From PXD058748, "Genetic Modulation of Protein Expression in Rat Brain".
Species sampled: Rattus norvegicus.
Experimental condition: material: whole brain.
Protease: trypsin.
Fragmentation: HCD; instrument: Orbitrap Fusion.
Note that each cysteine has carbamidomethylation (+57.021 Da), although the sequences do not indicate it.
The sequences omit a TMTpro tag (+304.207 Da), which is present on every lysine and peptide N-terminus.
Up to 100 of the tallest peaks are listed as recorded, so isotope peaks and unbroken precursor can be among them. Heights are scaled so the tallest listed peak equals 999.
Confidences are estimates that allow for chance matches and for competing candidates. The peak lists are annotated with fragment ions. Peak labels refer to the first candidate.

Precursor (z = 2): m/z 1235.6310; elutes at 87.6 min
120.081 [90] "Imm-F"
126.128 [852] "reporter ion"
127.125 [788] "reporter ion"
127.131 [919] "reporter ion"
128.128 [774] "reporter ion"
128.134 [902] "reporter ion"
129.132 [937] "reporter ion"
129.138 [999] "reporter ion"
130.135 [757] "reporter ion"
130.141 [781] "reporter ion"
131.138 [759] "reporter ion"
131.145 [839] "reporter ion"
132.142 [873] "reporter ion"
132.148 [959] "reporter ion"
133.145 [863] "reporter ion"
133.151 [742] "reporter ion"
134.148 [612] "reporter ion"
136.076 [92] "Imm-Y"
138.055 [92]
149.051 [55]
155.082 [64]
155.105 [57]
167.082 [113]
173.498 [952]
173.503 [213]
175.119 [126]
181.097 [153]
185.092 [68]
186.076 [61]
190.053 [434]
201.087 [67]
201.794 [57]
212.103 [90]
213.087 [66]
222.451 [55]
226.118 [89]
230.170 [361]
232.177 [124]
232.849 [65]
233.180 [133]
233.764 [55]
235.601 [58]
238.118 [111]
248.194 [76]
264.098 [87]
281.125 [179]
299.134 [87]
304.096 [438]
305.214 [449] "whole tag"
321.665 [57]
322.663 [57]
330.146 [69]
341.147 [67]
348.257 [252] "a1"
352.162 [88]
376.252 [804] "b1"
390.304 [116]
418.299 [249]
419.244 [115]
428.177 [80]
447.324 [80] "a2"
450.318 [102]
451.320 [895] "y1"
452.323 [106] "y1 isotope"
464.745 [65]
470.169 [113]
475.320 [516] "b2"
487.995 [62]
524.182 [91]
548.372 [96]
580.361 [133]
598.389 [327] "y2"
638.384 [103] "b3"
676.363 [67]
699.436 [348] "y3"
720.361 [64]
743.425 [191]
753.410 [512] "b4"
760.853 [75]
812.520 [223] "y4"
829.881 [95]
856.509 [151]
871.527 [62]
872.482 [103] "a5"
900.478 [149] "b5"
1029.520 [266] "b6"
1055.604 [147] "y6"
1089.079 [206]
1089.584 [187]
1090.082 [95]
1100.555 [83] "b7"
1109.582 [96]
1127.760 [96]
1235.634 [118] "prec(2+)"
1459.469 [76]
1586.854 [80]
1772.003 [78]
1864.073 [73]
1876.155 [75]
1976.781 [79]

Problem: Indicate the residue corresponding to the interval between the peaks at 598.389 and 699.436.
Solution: Subtraction gives 101.047, which matches the residue mass of threonine (T) (101.048).

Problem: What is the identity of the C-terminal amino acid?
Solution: That is lysine (K).

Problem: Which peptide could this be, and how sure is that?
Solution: AVYDFEAAEDNELTFK
Confidence: 0.99